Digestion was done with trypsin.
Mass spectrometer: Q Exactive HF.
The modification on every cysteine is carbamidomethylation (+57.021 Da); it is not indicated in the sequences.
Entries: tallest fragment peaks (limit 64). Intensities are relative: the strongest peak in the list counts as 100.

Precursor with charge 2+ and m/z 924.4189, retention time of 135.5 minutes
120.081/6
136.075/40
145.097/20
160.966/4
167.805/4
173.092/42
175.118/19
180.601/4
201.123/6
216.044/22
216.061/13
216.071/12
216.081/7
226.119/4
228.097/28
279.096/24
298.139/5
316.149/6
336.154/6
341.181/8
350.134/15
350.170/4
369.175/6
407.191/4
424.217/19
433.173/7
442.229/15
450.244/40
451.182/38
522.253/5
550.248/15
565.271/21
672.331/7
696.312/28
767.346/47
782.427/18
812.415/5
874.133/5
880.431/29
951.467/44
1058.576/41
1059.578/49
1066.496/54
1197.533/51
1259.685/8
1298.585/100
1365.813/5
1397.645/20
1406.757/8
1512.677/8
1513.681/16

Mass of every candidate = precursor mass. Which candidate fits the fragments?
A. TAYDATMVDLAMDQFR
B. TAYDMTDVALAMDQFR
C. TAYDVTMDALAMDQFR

C, namely TAYDVTMDALAMDQFR.

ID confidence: very high
Identified fragments:
ion	m/z
imm. F	120.081
imm. Y	136.075
a2	145.097
b2	173.092
y1	175.118
int. VT	201.123
int. YD	279.096
int. DVT-18	298.139
int. DVT	316.149
b3	336.154
int. AYD	350.134
b4-18	433.173
y3	450.244
b4	451.182
a5	522.253
b5	550.248
y4	565.271
y5	696.312
y6	767.346
y7	880.431
y8	951.467
y9	1066.496
y10	1197.533
y11	1298.585
y12	1397.645
y13	1512.677